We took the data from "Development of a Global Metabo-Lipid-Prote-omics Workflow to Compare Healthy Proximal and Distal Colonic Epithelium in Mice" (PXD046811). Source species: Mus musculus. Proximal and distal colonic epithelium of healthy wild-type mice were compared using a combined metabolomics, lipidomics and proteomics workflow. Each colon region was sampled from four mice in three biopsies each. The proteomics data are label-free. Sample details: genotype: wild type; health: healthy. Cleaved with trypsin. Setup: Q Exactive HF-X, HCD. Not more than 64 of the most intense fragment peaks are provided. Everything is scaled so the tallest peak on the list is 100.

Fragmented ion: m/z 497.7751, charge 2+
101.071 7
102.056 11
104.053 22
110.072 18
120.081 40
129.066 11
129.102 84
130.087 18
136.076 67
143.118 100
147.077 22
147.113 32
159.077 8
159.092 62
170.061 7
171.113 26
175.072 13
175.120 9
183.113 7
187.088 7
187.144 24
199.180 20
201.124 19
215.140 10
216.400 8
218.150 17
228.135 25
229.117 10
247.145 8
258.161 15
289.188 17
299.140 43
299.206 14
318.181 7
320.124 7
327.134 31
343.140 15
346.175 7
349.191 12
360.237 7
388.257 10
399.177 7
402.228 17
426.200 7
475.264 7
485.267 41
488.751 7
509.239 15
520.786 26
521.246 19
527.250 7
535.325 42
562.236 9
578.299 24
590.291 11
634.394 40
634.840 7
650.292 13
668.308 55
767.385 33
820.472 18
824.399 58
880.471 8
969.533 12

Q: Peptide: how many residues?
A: 9 residues in total.

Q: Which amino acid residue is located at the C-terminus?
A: It is lysine (K).

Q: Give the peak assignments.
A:
mz,ion
120.081,imm. F
129.102,y1-18
130.087,y1-17
147.077,a2
147.113,y1
159.092,imm. W
175.072,b2
201.124,y2-17
218.150,y2
289.188,y3
318.181,int. FVA
343.140,b3-18
388.257,y4
402.228,y7-17^2+
535.325,y5
634.394,y6
820.472,y7

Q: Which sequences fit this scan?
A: SSWVFVAAK
Confidence: fairly confident, 90%
Not ruled out: none in contention
Likely co-fragmented peptide: GIGVFGDMAK, charge 2, m/z 497.75; its peaks: b2 171.113, b3 228.135, y3 349.191, y6 668.308, y8 824.399